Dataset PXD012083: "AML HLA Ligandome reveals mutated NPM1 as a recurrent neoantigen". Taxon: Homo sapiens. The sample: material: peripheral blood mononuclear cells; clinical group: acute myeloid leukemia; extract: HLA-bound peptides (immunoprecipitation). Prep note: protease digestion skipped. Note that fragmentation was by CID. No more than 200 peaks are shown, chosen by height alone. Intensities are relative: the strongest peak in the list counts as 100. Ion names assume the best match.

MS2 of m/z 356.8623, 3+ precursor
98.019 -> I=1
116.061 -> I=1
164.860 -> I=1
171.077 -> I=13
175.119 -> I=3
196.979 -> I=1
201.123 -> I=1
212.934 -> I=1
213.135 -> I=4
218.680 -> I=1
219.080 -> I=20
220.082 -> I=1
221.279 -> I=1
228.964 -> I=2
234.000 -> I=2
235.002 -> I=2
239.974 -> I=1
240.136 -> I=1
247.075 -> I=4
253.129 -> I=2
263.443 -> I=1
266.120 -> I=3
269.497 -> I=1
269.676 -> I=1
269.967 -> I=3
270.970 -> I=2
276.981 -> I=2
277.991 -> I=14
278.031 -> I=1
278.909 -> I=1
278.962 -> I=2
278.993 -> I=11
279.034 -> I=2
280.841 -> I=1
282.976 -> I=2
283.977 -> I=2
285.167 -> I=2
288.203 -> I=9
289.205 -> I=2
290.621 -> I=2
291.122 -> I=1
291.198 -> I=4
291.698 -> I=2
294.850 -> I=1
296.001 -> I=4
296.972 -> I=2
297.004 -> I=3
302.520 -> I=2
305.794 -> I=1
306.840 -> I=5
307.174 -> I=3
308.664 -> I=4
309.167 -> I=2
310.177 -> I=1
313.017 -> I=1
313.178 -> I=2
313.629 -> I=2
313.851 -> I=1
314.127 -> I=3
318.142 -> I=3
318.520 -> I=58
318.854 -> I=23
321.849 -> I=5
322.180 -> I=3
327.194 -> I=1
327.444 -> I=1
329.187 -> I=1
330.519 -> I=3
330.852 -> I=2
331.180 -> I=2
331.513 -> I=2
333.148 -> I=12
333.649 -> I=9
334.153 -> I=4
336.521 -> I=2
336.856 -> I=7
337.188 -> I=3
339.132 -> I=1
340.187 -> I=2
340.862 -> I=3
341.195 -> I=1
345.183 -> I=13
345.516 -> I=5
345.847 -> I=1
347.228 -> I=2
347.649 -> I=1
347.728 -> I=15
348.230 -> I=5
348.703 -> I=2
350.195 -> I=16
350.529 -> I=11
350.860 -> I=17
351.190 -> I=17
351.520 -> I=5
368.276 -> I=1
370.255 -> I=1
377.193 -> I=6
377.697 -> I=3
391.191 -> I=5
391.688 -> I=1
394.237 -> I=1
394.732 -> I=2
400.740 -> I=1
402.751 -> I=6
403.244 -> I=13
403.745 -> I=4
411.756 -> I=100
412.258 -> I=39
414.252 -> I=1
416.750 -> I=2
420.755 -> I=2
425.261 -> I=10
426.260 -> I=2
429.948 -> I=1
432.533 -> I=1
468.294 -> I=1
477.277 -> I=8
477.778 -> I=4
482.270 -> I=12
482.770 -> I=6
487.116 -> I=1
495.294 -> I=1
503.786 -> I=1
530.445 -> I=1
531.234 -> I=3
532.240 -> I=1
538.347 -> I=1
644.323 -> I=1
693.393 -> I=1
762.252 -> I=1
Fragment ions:
mz,ion
175.119,y1
288.203,y2
425.261,y3
213.135,y3^2+
538.347,y4
269.676,y4^2+
347.728,y5^2+
411.756,y6^2+
477.277,y7^2+
318.520,y7^3+
247.075,b2
531.234,b4
266.120,b4^2+
644.323,b5
391.191,b6^2+
403.244,y6-NH3^2+
219.080,a2
350.860,prec-H2O^3+
285.167,QR internal
220.082,a2 isotope
289.205,y2 isotope
318.854,y7^3+ isotope
348.230,y5^2+ isotope
403.745,y6-NH3^2+ isotope
412.258,y6^2+ isotope
426.260,y3 isotope
477.778,y7^2+ isotope
532.240,b4 isotope
Sequence: DMQRIHLR [confident]
Modified residues: none; Elemental formula: C44H77N17O12S; Monoisotopic mass: 1067.5658 Da; Precursor error: -0.7 ppm; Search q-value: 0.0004; From protein: Dedicator of cytokinesis protein 2 (DOCK2, Q92608); Position in protein: 501-508; Species: Homo sapiens; Measured neutral mass: 1067.565 Da